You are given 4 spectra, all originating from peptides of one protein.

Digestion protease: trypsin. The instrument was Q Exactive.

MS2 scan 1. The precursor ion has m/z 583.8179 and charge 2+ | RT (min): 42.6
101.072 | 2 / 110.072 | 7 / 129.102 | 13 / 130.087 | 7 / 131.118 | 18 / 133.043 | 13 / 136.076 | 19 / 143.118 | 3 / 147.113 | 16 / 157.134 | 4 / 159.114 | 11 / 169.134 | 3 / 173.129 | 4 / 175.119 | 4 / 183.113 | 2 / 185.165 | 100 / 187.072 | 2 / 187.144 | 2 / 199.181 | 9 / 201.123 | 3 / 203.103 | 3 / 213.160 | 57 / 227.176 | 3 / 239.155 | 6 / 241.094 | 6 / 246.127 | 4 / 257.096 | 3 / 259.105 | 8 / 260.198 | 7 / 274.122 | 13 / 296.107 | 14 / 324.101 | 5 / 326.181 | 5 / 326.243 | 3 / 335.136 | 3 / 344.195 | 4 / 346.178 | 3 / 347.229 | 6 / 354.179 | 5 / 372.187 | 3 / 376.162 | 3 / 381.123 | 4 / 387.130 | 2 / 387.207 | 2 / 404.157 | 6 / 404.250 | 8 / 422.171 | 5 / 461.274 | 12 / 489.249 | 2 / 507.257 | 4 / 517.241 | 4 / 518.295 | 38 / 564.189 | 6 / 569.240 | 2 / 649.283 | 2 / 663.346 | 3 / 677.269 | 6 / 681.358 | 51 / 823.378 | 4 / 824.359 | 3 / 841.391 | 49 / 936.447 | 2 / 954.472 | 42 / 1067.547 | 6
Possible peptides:
- VLLC[+57.0215]YGGGSIK (confidence 99%)
Fragment assignments:
101.072 | 2 none / 110.072 | 7 none / 129.102 | 13 y1-H2O / 130.087 | 7 y1-NH3 / 131.118 | 18 none / 133.043 | 13 imm C(cam) / 136.076 | 19 imm Y / 143.118 | 3 none / 147.113 | 16 y1 / 157.134 | 4 none / 159.114 | 11 none / 169.134 | 3 none / 173.129 | 4 int. SI-CO / 175.119 | 4 none / 183.113 | 2 int. SI-H2O / 185.165 | 100 a2 / 187.072 | 2 none / 187.144 | 2 none / 199.181 | 9 int. LL-CO / 201.123 | 3 int. SI / 203.103 | 3 none / 213.160 | 57 b2 / 227.176 | 3 int. LL / 239.155 | 6 none / 241.094 | 6 none / 246.127 | 4 int. LC[+57.0215]-CO / 257.096 | 3 none / 259.105 | 8 int. GGGS / 260.198 | 7 y2 / 274.122 | 13 int. LC[+57.0215] / 296.107 | 14 int. C[+57.0215]Y-CO / 324.101 | 5 int. C[+57.0215]Y / 326.181 | 5 none / 326.243 | 3 b3 / 335.136 | 3 int. YGGG / 344.195 | 4 none / 346.178 | 3 none / 347.229 | 6 y3 / 354.179 | 5 none / 372.187 | 3 none / 376.162 | 3 none / 381.123 | 4 int. C[+57.0215]YG / 387.130 | 2 none / 387.207 | 2 int. LLC[+57.0215] / 404.157 | 6 none / 404.250 | 8 y4 / 422.171 | 5 none / 461.274 | 12 y5 / 489.249 | 2 none / 507.257 | 4 none / 517.241 | 4 none / 518.295 | 38 y6 / 564.189 | 6 none / 569.240 | 2 none / 649.283 | 2 none / 663.346 | 3 y7-H2O / 677.269 | 6 none / 681.358 | 51 y7 / 823.378 | 4 y8-H2O / 824.359 | 3 y8-NH3 / 841.391 | 49 y8 / 936.447 | 2 none / 954.472 | 42 y9 / 1067.547 | 6 y10

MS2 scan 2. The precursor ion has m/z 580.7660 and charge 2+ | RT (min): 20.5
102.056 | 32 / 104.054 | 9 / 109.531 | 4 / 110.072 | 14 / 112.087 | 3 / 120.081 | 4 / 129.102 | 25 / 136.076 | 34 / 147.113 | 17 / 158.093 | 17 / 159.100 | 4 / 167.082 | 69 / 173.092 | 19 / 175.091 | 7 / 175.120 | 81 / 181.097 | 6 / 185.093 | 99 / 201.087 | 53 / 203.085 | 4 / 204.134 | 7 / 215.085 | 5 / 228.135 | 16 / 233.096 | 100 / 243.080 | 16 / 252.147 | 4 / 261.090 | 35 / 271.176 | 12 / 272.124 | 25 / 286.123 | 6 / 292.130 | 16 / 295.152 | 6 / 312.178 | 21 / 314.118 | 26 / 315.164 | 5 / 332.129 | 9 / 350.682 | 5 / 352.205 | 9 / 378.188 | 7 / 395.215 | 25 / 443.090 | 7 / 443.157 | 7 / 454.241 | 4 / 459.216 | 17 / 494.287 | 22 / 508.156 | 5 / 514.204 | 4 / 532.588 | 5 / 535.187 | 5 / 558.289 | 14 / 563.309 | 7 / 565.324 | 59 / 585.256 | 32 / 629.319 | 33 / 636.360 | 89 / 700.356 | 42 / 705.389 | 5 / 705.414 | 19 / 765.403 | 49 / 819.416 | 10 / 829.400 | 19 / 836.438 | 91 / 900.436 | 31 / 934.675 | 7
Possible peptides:
- EMAEAAVM[+15.9949]HR (confidence 99%)
Fragment assignments:
102.056 | 32 a1 / 104.054 | 9 imm M / 109.531 | 4 none / 110.072 | 14 imm H / 112.087 | 3 imm R-NH3 / 120.081 | 4 none / 129.102 | 25 none / 136.076 | 34 none / 147.113 | 17 none / 158.093 | 17 y1-NH3 / 159.100 | 4 none / 167.082 | 69 none / 173.092 | 19 none / 175.091 | 7 none / 175.120 | 81 y1 / 181.097 | 6 none / 185.093 | 99 none / 201.087 | 53 none / 203.085 | 4 none / 204.134 | 7 none / 215.085 | 5 none / 228.135 | 16 none / 233.096 | 100 a2 / 243.080 | 16 b2-H2O / 252.147 | 4 none / 261.090 | 35 b2 / 271.176 | 12 none / 272.124 | 25 int. AEA / 286.123 | 6 none / 292.130 | 16 none / 295.152 | 6 y2-NH3 / 312.178 | 21 y2 / 314.118 | 26 b3-H2O / 315.164 | 5 y5(2+) / 332.129 | 9 b3 / 350.682 | 5 y6(2+) / 352.205 | 9 none / 378.188 | 7 none / 395.215 | 25 y3-CH4SO / 443.090 | 7 none / 443.157 | 7 b4-H2O / 454.241 | 4 none / 459.216 | 17 y3 / 494.287 | 22 y4-CH4SO / 508.156 | 5 none / 514.204 | 4 none / 532.588 | 5 none / 535.187 | 5 none / 558.289 | 14 none / 563.309 | 7 none / 565.324 | 59 y5-CH4SO / 585.256 | 32 none / 629.319 | 33 y5 / 636.360 | 89 y6-CH4SO / 700.356 | 42 y6 / 705.389 | 5 none / 705.414 | 19 none / 765.403 | 49 y7-CH4SO / 819.416 | 10 none / 829.400 | 19 y7 / 836.438 | 91 y8-CH4SO / 900.436 | 31 y8 / 934.675 | 7 none

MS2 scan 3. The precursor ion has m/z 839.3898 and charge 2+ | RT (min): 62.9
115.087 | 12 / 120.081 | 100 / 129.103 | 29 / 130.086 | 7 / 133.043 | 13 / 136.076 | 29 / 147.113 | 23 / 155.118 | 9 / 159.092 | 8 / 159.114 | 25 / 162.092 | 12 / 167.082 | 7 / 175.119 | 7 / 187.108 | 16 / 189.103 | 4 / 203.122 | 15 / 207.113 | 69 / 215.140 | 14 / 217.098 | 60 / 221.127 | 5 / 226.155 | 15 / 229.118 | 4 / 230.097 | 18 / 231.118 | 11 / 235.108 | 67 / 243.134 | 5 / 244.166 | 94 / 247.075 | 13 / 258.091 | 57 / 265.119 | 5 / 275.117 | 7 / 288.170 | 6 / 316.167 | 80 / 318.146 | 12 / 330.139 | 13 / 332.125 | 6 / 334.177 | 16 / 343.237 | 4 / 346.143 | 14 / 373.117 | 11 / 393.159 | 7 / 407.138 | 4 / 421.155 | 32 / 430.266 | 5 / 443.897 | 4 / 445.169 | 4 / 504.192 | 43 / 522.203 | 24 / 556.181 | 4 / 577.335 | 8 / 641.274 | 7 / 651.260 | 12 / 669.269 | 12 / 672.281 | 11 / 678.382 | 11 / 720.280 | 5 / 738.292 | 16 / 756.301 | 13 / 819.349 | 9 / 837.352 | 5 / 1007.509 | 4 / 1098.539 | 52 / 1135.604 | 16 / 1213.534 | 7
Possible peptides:
- FSVMDPC[+57.0215]YTFSVPK (confidence 99%)
Fragment assignments:
115.087 | 12 none / 120.081 | 100 imm F / 129.103 | 29 y1-H2O / 130.086 | 7 y1-NH3 / 133.043 | 13 imm C(cam) / 136.076 | 29 imm Y / 147.113 | 23 y1 / 155.118 | 9 none / 159.092 | 8 none / 159.114 | 25 int. SV-CO / 162.092 | 12 none / 167.082 | 7 none / 175.119 | 7 none / 187.108 | 16 int. SV / 189.103 | 4 none / 203.122 | 15 int. VM-CO / 207.113 | 69 a2 / 215.140 | 14 none / 217.098 | 60 b2-H2O / 221.127 | 5 none / 226.155 | 15 y2-H2O / 229.118 | 4 none / 230.097 | 18 int. PC[+57.0215]-CO / 231.118 | 11 int. VM / 235.108 | 67 b2 / 243.134 | 5 none / 244.166 | 94 y2 / 247.075 | 13 int. MD / 258.091 | 57 int. PC[+57.0215] / 265.119 | 5 int. YT / 275.117 | 7 none / 288.170 | 6 none / 316.167 | 80 b3-H2O / 318.146 | 12 int. SVM / 330.139 | 13 none / 332.125 | 6 none / 334.177 | 16 b3 / 343.237 | 4 y3 / 346.143 | 14 int. VMD / 373.117 | 11 int. DPC[+57.0215] / 393.159 | 7 none / 407.138 | 4 none / 421.155 | 32 int. PC[+57.0215]Y / 430.266 | 5 y4 / 443.897 | 4 none / 445.169 | 4 none / 504.192 | 43 none / 522.203 | 24 int. PC[+57.0215]YT / 556.181 | 4 none / 577.335 | 8 y5 / 641.274 | 7 none / 651.260 | 12 none / 669.269 | 12 int. PC[+57.0215]YTF / 672.281 | 11 none / 678.382 | 11 y6 / 720.280 | 5 none / 738.292 | 16 none / 756.301 | 13 int. PC[+57.0215]YTFS / 819.349 | 9 none / 837.352 | 5 none / 1007.509 | 4 none / 1098.539 | 52 y9 / 1135.604 | 16 none / 1213.534 | 7 none

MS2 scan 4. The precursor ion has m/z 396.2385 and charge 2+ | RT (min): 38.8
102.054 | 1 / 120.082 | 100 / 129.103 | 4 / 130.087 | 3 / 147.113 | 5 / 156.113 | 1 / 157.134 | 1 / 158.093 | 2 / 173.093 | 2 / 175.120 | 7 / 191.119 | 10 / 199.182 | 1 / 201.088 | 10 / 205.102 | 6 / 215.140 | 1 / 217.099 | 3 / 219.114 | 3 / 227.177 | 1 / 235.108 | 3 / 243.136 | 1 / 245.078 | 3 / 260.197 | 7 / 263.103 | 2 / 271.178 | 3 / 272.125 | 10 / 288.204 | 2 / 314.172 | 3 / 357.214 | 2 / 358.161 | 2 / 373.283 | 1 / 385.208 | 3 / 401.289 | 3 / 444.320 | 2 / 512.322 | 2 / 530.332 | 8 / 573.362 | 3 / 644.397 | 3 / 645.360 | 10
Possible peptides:
- FAEAILK (confidence 99%)
Fragment assignments:
102.054 | 1 imm E / 120.082 | 100 imm F / 129.103 | 4 y1-H2O / 130.087 | 3 y1-NH3 / 147.113 | 5 y1 / 156.113 | 1 none / 157.134 | 1 none / 158.093 | 2 none / 173.093 | 2 int. AE-CO / 175.120 | 7 none / 191.119 | 10 a2 / 199.182 | 1 int. IL-CO / 201.088 | 10 int. AE / 205.102 | 6 none / 215.140 | 1 none / 217.099 | 3 none / 219.114 | 3 b2 / 227.177 | 1 int. IL / 235.108 | 3 none / 243.136 | 1 none / 245.078 | 3 none / 260.197 | 7 y2 / 263.103 | 2 none / 271.178 | 3 none / 272.125 | 10 int. AEA / 288.204 | 2 none / 314.172 | 3 int. EAI / 357.214 | 2 none / 358.161 | 2 none / 373.283 | 1 y3 / 385.208 | 3 int. AEAI / 401.289 | 3 none / 444.320 | 2 y4 / 512.322 | 2 none / 530.332 | 8 none / 573.362 | 3 y5 / 644.397 | 3 y6 / 645.360 | 10 b6

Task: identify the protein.
Alcohol dehydrogenase iron-type/glycerol dehydrogenase GldA domain-containing protein (HMPREF9195_02382, A0AA87TDX6, Treponema medium).

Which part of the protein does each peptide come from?
VLLCYGGGSIK (33-43), FSVMDPCYTFSVPK (172-185), FAEAILK (216-222), EMAEAAVMHR (357-366).

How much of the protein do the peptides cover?
Together they cover 42 out of 391 residues (11%).